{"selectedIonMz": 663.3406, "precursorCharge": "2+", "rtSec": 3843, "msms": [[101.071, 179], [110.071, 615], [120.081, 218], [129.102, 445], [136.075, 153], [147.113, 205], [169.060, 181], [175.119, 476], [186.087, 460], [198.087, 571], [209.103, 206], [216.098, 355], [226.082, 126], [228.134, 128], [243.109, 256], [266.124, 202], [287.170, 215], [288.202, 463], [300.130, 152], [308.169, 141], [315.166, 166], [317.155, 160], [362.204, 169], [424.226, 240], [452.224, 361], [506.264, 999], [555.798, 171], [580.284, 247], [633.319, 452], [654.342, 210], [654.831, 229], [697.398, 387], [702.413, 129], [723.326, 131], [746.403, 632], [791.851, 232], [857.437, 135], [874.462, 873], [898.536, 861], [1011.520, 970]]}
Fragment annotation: 175.12 y1 +R, 288.20 y2 +L, 633.32 y5 +SEE, 746.40 y6 +L, 874.46 y7 +Q, 1011.52 y8 +H, 506.26 y8^2, 555.80 y9^2 +V, 216.10 b3 +GSA, 315.17 b4 +V, 452.22 b5 +H, 580.28 b6 +Q, 857.44 y7-NH3, 198.09 b3-H2O, 287.17 a4, 654.34 p-H2O^2, 654.83 p-NH3^2, 266.12 int. HQ, 308.17 int. AVH, 101.07 imm Q, 110.07 imm H
First choice: GSAVHQLSEELR (confidence 0.90)
PTMs: none
Elemental formula: C55H92N18O20
Calculated monoisotopic mass: 1324.6735 Da
Error: -5.2 ppm
Bond coverage: 7 of 11
Protein: Epiplakin (EPPK1, P58107)
Order taken from the database: G1-A3, S8-E10
Probably mixed in: GQNQPVLNITNK (2+, m/z 663.36): 147.11 y1, 186.09 b2, 300.13 b3, 362.20 y3, 702.41 y6, 898.54 y8

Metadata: The study's record names Homo sapiens and Mus musculus. The proteins were cleaved with trypsin. MS instrument: Q Exactive.